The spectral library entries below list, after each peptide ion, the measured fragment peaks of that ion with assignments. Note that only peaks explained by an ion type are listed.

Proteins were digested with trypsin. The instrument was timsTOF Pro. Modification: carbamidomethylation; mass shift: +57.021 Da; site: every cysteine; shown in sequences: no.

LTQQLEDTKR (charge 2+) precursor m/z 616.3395
325.19 15 = b3-18
343.20 25 = b3
404.26 26 = y3
436.74 9 = y7-17^2
445.24 5 = y7^2
519.29 13 = y4
559.79 34 = y9^2
567.31 8 = b5-17
607.82 15 = parent-17^2
648.33 56 = y5
761.42 100 = y6
871.46 27 = y7-18
889.48 67 = y7
999.51 67 = y8-18
1017.53 71 = y8
1101.57 13 = y9-17
1118.59 8 = y9
Assignment confidence: very strong, 99%

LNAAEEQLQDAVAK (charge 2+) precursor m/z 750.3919
218.15 22 = y2
228.14 30 = b2
271.18 7 = a3
281.16 15 = b3-18
299.17 57 = b3
353.18 38 = b4-17
357.18 11 = internal LQD
370.21 34 = b4
386.17 7 = internal NAAE
388.26 54 = y4
471.26 7 = a5
481.24 9 = b5-18
482.23 22 = b5-17
499.25 13 = b5
503.28 39 = y5
610.29 10 = b6-18
611.27 31 = b6-17
614.32 21 = y6-17
631.35 100 = y6
636.83 12 = y12^2
739.32 13 = b7-17
744.43 92 = y7
756.35 34 = b7
869.44 24 = b8
872.49 93 = y8
1001.53 94 = y9
1130.58 47 = y10
1184.57 7 = y11-17
1201.61 77 = y11
1272.65 22 = y12
1273.65 24 = y12 isotope
1368.68 19 = y13-18
1386.69 58 = y13
Assignment confidence: very strong, 99%